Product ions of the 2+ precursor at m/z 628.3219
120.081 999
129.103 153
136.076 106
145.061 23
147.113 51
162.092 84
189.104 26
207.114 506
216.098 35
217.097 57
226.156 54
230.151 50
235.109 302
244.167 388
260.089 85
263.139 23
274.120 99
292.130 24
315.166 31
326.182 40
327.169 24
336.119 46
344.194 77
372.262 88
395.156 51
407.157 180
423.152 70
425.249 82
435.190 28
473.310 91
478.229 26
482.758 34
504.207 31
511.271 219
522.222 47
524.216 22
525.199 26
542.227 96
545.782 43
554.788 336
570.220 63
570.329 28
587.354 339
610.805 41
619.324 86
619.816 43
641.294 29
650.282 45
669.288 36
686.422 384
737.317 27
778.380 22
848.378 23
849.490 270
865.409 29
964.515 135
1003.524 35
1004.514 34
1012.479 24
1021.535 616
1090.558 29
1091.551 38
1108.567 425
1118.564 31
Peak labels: Imm-F (120.08); y1-H2O (129.10); Imm-Y (136.08); int. SG (145.06); y1 (147.11); a2 (207.11); int. NT (216.10); b2-H2O (217.10); y2-H2O (226.16); int. TK (230.15); b2 (235.11); y2 (244.17); int. SGD (260.09); int. YV (263.14); b3-H2O (274.12); b3 (292.13); int. VNT (315.17); int. NTK-H2O (326.18); int. GDY (336.12); int. NTK (344.19); y3 (372.26); b4 (407.16); int. SGDY (423.15); y7++ (425.25); int. GDYV (435.19); y4 (473.31); int. YVNT (478.23); y8++ (482.76); y9++ (511.27); a5 (542.23); y10-H2O++ (545.78); y10++ (554.79); b5 (570.22); y5-NH3 (570.33); y5 (587.35); a6 (641.29); b6 (669.29); y6 (686.42); y7 (849.49); y8 (964.52); y9-H2O (1003.52); y9-NH3 (1004.51); b9 (1012.48); y9 (1021.54); y10-H2O (1090.56); y10-NH3 (1091.55); y10 (1108.57)
First choice: FSGDYVNTKPK - confident
Explained intensity: 91%
Cleavages seen: 10 of 10
Protein: Tungsten-containing formylmethanofuran dehydrogenase 2 subunit C (fwdC, P0CW43)
Observed mass: 1254.629 Da
Stretches of unproven order: none

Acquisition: Organisms in this study: Nitratidesulfovibrio vulgaris str. Hildenborough and Methanococcus maripaludis S2. Enzymatic digestion was performed using trypsin. The peptide ions were fragmented by HCD; the mass spectrometer was Orbitrap Exploris 480.